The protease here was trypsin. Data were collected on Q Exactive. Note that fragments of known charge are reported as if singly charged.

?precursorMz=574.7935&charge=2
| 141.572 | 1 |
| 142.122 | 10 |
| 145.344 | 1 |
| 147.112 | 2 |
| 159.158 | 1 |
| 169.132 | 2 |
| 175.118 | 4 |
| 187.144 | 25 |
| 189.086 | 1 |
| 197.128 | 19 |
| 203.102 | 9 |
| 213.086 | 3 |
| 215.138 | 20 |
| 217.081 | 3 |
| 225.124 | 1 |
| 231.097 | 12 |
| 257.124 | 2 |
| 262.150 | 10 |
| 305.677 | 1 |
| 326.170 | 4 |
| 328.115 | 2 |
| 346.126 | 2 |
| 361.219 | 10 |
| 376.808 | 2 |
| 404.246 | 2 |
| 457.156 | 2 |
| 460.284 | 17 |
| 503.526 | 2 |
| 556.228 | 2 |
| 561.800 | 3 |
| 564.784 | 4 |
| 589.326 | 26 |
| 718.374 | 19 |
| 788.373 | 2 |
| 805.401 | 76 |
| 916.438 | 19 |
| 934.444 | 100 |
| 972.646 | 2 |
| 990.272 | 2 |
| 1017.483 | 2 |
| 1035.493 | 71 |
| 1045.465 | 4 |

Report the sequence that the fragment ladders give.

The neutral mass calculated from the precursor m/z 574.7935 and charge 2+ is 1147.572 Da.

y series, reading in from the C-terminus, initial value water plus a proton (19.018):
y1 175.118: +156.100 = R
y2 262.150: +87.032 = S
y3 361.219: +99.069 = V
y4 460.284: +99.065 = V
y5 589.326: +129.042 = E
y6 718.374: +129.048 = E
y7 805.401: +87.027 = S
y8 934.444: +129.043 = E
y9 1035.493: +101.049 = T
Last y ion to MH+: 113.09 = L/I

The b series goes from the N-terminus, and its starting value is a proton (1.007):
b2 215.138: +214.131 = a mass that would fit L/I + T
b(n) 788.373: +573.235 = a gap, left open
What is left from the last b ion to MH+ less water: 342.20 = a mass that would fit R + W

The peptide in the match is ITESEEVVSR, at 1147.572 Da by calculation. Note that the steps do not separate L from I.

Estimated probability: 99%
Peak assignments:
m/z 934.444: y8+
m/z 805.401: y7+
m/z 1035.493: y9+
m/z 589.326: y5+
m/z 187.144: a2+
m/z 215.138: b2+
m/z 718.374: y6+
m/z 197.128: b2-H2O+
m/z 916.438: y8-H2O+
m/z 460.284: y4+
m/z 231.097: internal TE
m/z 361.219: y3+
m/z 262.150: y2+
m/z 203.102: internal TE-CO
m/z 326.170: b3-H2O+
m/z 175.118: y1+
m/z 217.081: internal ES
m/z 213.086: internal TE-H2O
m/z 788.373: b7+
m/z 1017.483: y9-H2O+
m/z 346.126: internal ESE
m/z 328.115: internal ESE-H2O
m/z 189.086: internal ES-CO